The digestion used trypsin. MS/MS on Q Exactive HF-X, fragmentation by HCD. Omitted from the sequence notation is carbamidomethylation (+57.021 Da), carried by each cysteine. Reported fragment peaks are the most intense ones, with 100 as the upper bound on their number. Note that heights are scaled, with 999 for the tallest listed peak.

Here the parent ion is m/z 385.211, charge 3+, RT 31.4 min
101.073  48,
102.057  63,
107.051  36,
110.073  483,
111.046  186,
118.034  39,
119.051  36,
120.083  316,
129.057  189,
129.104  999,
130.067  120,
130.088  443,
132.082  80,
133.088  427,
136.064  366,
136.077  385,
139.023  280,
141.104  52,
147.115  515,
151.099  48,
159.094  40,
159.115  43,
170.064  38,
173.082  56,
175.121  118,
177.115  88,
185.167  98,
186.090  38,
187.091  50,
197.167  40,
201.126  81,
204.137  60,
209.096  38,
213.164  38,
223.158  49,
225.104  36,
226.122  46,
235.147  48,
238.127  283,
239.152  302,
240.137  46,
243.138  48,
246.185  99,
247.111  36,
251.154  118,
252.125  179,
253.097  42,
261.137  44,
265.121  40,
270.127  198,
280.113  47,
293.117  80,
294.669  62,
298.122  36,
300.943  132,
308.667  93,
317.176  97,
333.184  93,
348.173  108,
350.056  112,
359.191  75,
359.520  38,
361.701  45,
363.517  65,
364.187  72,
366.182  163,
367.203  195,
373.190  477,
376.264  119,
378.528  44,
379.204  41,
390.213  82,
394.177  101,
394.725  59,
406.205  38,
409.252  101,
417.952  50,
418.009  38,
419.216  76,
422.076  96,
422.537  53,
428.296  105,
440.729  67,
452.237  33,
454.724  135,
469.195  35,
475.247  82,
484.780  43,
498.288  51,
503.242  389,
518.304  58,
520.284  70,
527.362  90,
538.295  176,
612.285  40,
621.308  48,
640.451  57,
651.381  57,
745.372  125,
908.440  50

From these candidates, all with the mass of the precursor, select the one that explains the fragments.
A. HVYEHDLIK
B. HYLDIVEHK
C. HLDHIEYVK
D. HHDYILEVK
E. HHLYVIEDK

Answer C: HLDHIEYVK.

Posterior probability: 99%
Assignments: 147.115 is y1 | 246.185 is y2 | 409.252 is y3 | 538.295 is y4 | 651.381 is y5 | 394.725 is y6++ | 452.237 is y7++ | 251.154 is b2 | 366.182 is b3 | 503.242 is b4 | 252.125 is b4++ | 308.667 is b5++ | 745.372 is b6 | 373.190 is b6++ | 908.440 is b7 | 454.724 is b7++ | 129.104 is y1-H2O | 130.088 is y1-NH3 | 520.284 is y4-H2O | 261.137 is y4-NH3++ | 348.173 is b3-H2O | 364.187 is b6-H2O++ | 223.158 is a2 | 475.247 is a4 | 379.204 is parent-H2O+++ | 406.205 is internal IEY | 102.057 is imm E | 110.073 is imm H | 136.077 is imm Y